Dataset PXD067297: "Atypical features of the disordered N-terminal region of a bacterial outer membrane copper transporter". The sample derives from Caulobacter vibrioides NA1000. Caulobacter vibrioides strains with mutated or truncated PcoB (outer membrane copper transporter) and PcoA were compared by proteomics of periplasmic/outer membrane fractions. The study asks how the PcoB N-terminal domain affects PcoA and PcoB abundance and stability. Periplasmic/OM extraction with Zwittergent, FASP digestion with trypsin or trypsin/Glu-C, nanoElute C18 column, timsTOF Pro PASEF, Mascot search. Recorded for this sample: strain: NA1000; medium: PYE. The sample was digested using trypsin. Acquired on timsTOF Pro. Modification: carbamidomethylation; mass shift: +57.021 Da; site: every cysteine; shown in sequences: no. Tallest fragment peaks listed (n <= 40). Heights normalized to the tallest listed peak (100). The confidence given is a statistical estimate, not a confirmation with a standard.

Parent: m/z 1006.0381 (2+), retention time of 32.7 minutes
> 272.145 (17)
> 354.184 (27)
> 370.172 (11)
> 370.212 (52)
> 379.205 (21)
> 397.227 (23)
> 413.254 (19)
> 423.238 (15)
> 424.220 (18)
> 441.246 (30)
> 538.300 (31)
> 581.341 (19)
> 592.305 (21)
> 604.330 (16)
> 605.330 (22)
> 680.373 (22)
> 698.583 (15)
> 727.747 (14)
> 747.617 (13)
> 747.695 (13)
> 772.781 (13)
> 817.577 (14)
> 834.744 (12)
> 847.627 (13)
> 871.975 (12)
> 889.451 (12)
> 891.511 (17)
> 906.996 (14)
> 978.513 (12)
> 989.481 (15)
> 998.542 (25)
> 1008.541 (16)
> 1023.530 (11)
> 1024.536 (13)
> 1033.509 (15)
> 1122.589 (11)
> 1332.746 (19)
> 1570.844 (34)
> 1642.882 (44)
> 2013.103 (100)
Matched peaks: 604.330 y6, 1570.844 y17, 370.212 b4, 441.246 b5, 538.300 b6, 680.373 b8, 1023.530 b12, 1122.589 b13, 423.238 b5-H2O, 424.220 b5-NH3, 592.305 b7-NH3, 413.254 a5, 1024.536 b12 M+1
Potential peptides:
* QAAVAPAATNGAVLATGETLGK (0.90)
Modified residues: none; Error: -6.4 ppm; Share of listed intensity explained: 35%; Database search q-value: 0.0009; Protein match: Stalk-specific protein X (stpX, A0A0H3C927); Residues: 205-226; Taxon: Caulobacter vibrioides; Residues the ladder does not order: Q1-V4, T9-A12, L14-T16, G17-K22